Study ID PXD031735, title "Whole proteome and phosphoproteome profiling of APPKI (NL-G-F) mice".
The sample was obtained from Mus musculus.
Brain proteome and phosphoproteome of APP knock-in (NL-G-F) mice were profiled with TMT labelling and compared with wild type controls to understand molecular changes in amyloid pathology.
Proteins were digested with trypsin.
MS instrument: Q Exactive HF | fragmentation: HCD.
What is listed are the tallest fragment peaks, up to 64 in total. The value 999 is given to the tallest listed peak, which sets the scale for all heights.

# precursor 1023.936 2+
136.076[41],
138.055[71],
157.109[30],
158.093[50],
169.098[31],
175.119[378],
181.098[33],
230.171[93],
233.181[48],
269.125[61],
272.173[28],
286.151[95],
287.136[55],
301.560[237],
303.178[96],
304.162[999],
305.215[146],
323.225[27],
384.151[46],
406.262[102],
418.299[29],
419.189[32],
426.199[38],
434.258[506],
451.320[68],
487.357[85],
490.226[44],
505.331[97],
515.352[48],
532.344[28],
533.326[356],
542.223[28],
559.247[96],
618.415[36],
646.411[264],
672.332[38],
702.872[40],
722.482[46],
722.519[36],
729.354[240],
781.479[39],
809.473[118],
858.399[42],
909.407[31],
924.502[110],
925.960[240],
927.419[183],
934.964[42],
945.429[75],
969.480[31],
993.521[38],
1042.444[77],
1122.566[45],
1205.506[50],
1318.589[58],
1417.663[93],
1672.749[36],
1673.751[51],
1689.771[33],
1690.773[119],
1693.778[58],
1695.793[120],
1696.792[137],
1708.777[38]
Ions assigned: y1 175.119, y2 304.162, y3 419.189, y4 490.226, b1 434.258, b2 533.326, b3 646.411, b4 809.473, b5 924.502, y1-H2O 157.109, y1-NH3 158.093, y2-H2O 286.151, y2-NH3 287.136, y5-H3PO4 559.247, y6-H3PO4 672.332, y7-H3PO4 729.354, y8-H3PO4 858.399, b6-H3PO4 993.521, b7-H3PO4 1122.566, a1 406.262, a2 505.331, a3 618.415, a4 781.479, immonium Y 136.076, intact tag 305.215
Call: [TMTpro]-EVLYDS[Phospho]EGLS[Phospho]ADER (0.99)
PTMs: a TMTpro tag on the N-terminus, phosphorylation on S6 and phosphorylation on S10
Cleavages seen: 9 of 13
Species: Mus musculus
Measured neutral mass: 2045.857 Da
Stretches of unproven order: S6-S10